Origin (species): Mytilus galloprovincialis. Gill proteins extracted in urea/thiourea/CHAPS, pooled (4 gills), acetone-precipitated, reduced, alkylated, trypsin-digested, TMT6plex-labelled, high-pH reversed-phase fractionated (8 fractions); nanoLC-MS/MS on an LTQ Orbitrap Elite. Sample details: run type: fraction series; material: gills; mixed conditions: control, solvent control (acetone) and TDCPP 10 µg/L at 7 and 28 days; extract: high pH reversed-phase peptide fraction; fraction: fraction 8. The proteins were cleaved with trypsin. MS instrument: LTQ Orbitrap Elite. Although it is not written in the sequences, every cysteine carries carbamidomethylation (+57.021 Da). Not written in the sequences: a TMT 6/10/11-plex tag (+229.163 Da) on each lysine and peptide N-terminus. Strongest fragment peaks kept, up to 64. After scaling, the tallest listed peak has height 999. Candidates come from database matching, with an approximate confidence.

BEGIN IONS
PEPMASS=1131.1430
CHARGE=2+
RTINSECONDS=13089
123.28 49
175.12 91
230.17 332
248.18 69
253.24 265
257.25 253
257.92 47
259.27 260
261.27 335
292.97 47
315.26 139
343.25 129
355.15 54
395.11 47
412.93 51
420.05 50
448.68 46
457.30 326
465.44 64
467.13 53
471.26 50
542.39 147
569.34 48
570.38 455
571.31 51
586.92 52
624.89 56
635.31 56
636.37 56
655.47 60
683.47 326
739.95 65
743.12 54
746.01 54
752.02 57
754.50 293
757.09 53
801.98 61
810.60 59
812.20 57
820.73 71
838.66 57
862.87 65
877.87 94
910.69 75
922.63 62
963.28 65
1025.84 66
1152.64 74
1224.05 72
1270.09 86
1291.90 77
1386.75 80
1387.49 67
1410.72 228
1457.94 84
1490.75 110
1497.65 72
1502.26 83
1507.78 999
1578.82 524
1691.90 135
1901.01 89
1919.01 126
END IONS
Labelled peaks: [(175.12, "y1"), (1410.72, "y12"), (1507.78, "y13"), (1578.82, "y14"), (1691.90, "y15"), (1919.01, "y17"), (343.25, "b1"), (457.30, "b2"), (570.38, "b3"), (683.47, "b4"), (754.50, "b5"), (1490.75, "y13-NH3"), (1901.01, "y17-H2O"), (315.26, "a1"), (542.39, "a3"), (655.47, "a4"), (471.26, "int. PPLY"), (230.17, "whole tag")]
Best hit: INLIAPPLYVMTTSTLER
Probability: 90%
Modified residues: only the fixed ones
Elemental formula: C100[13C]4H174N23[15N]O29S
Explained intensity: 55%
Protein: Eukaryotic translation initiation factor 2 subunit 1 (MGAL_10B055447, A0A8B6DKW8)
Location: 244-261
Order not fixed by the main ion series: P7-E17